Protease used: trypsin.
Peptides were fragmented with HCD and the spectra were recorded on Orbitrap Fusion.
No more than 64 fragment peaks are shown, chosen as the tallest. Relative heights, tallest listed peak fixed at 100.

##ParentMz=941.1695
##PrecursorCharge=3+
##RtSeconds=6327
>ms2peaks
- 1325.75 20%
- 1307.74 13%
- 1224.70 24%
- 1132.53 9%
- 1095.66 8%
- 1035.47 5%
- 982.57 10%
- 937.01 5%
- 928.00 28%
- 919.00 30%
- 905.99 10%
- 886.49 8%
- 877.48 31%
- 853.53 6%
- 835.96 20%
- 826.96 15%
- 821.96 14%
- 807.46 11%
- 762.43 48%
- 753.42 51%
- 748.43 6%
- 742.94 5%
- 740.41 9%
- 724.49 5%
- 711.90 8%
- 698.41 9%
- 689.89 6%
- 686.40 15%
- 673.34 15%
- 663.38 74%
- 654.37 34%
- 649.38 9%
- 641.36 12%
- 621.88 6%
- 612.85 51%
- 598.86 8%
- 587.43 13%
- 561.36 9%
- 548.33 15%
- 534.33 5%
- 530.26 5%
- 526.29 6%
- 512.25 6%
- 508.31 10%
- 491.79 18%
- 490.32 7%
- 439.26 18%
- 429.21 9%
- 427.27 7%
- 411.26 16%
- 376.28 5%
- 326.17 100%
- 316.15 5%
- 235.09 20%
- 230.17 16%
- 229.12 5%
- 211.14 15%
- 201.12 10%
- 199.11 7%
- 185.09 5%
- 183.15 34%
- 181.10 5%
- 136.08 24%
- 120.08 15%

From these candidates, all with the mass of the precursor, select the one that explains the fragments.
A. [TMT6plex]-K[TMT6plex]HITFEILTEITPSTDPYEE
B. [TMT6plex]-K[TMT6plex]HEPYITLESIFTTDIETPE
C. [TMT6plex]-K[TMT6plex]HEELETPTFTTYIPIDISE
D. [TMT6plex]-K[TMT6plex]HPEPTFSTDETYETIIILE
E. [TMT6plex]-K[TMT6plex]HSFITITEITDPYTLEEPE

Candidate C. Matched ions (b and y): 2 for A, 4 for B, 19 for C, 2 for D and 2 for E.

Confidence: confident
Peaks accounted for:
mz,ion
120.08,F immonium
136.08,Y immonium
181.10,int. TP-H2O
183.15,int. IP-CO
199.11,int. TP
201.12,int. IS
211.14,int. IP
229.12,int. ID
230.17,intact tag
235.09,y2
316.15,int. DIS
326.17,int. PID
427.27,b3++
439.26,int. IPID
491.79,b4++
526.29,int. PIDIS
548.33,b5++
587.43,b1
612.85,b6++
654.37,b7-H2O++
663.38,b7++
673.34,y6
711.90,b8++
724.49,b2
753.42,b9-H2O++
762.43,b9++
826.96,b10-H2O++
835.96,b10++
853.53,b3
877.48,b11-H2O++
886.49,b11++
928.00,b12-H2O++
937.01,b12++
982.57,b4
1095.66,b5
1224.70,b6
1307.74,b7-H2O
1325.75,b7